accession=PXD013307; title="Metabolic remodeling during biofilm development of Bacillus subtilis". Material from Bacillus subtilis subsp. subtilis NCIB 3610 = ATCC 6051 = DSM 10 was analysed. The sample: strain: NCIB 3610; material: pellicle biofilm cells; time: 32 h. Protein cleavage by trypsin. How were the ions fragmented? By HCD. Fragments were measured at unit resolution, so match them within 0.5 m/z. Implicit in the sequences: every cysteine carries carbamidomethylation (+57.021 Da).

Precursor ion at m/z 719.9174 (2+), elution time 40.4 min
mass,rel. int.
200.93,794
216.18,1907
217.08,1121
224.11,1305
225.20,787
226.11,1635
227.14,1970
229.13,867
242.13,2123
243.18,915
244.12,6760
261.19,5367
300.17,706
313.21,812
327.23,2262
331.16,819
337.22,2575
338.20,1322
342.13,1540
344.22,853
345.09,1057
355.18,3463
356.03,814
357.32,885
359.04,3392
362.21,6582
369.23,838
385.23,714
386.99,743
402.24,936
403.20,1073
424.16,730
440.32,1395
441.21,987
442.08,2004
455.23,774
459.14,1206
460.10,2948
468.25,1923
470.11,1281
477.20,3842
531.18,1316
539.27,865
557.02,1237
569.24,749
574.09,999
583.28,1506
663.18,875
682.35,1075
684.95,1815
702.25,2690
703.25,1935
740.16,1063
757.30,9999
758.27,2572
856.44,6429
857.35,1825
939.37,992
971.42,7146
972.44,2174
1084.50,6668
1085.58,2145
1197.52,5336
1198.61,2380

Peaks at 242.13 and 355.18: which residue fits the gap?
A gap of 113.05 fits leucine or isoleucine (L/I), residue mass 113.08.

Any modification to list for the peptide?
Modifications to report: none.

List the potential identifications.
KLIIDVPEENLR (secure)

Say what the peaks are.
m/z 224.11: b_2-H2O
m/z 242.13: b_2
m/z 327.23: a_3
m/z 337.22: b_3-H2O
m/z 355.18: b_3
m/z 356.03: b_3 M+1
m/z 385.23: y_3-NH3
m/z 402.24: y_3
m/z 440.32: a_4
m/z 455.23: b_8^2
m/z 468.25: b_4
m/z 477.20: y_8-H2O^2
m/z 531.18: y_4
m/z 583.28: b_5
m/z 682.35: b_6
m/z 757.30: y_6
m/z 758.27: y_6 M+1
m/z 856.44: y_7
m/z 857.35: y_7 M+1
m/z 971.42: y_8
m/z 972.44: y_8 M+1
m/z 1084.50: y_9
m/z 1085.58: y_9 M+1
m/z 1197.52: y_10
m/z 1198.61: y_10 M+1

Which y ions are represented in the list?
y3, y4, y6, y7, y8, y9 and y10.

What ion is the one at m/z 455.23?
At m/z 455.23: b_8^2, corresponding to the first 8 residues (KLIIDVPE), charge 2+.

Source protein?
ATP phosphoribosyltransferase (hisG, O34520), residues 38 to 49.

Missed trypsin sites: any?
Number missed: 1, directly after K1.